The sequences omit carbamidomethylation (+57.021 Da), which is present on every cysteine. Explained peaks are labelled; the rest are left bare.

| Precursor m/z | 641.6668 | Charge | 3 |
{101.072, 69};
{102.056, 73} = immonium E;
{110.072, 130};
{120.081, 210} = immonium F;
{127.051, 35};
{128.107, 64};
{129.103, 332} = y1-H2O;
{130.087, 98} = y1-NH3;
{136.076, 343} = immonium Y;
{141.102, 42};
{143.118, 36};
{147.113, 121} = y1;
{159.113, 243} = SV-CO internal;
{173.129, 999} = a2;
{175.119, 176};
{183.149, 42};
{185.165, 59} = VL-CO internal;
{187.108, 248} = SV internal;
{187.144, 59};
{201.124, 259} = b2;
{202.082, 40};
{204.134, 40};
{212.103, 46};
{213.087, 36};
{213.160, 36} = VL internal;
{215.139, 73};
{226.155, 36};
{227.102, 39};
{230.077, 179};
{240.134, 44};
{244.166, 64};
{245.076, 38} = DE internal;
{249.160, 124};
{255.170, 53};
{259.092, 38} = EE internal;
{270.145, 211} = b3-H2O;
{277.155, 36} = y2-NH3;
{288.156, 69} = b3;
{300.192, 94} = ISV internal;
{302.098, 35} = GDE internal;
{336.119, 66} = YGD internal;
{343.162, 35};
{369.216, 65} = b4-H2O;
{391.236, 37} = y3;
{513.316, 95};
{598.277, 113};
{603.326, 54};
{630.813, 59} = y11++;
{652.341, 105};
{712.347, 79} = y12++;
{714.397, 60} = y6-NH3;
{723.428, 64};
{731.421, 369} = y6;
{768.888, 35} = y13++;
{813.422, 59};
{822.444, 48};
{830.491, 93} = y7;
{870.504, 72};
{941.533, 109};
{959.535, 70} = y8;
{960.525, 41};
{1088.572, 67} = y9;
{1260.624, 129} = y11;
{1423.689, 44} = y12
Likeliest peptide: SISVLYGDEEVPRSPFK
Match confidence: 99%
Monoisotopic mass: 1921.9785 Da
Error: +0.0 ppm
Matched intensity: 68%
Bonds covered: 11 of 16
Protein: Filamin-A (FLNA, P21333)
Position in protein: 1520-1536
Species: Homo sapiens
Residues the ladder does not order: S1-I2, G7-D8, P12-S14, P15-F16

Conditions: The sample comes from Homo sapiens. Sample details: material: peripheral blood mononuclear cells; treatment: inflammatory stimulation; extract: nuclear proteins; method: Q Exactive LC-MS/MS. These are HCD spectra.